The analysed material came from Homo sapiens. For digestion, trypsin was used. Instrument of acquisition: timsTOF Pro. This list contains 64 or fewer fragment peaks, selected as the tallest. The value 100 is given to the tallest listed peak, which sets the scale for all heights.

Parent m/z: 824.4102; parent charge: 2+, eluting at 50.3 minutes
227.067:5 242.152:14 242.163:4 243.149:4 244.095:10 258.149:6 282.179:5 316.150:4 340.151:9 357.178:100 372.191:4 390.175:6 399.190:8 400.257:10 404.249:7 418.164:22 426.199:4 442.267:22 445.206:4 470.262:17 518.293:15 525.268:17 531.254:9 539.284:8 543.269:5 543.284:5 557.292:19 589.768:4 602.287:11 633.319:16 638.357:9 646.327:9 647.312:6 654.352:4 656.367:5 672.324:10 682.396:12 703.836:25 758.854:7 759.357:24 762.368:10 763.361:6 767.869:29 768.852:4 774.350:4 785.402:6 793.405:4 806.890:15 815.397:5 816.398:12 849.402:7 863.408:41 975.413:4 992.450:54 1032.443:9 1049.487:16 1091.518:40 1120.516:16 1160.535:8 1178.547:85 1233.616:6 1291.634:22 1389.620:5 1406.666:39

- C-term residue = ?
  Lysine (K)

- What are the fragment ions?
  404.249	y3 +KEK
518.293	y4 +N
633.319	y5 +D
762.368	y6 +E
863.408	y7 +T
992.450	y8 +E
1091.518	y9 +V
1178.547	y10 +S
1291.634	y11 +I
646.327	y11²⁺
1406.666	y12 +D
703.836	y12²⁺
767.869	y13²⁺ +Q
242.152	b2 +IQ
357.178	b3 +D
470.262	b4 +I
557.292	b5 +S
656.367	b6 +V
785.402	b7 +E
258.149	y2-H2O
975.413	y8-NH3
1160.535	y10-H2O
1389.620	y12-NH3
758.854	y13-H2O²⁺
759.357	y13-NH3²⁺
340.151	b3-NH3
539.284	b5-H2O
638.357	b6-H2O
442.267	a4
815.397	prec-H2O²⁺
244.095	int QD
316.150	int DIS

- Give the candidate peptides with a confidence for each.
  IQDISVETEDNKEK
Probability: 99%

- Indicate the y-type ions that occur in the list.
  y3, y4, y5, y6, y7, y8, y9, y10, y11, y12 and y13.

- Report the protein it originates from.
  Spectrin beta chain, non-erythrocytic 1 (SPTBN1, Q01082), residues 159 to 172; it is shared, with other genes numbering 1.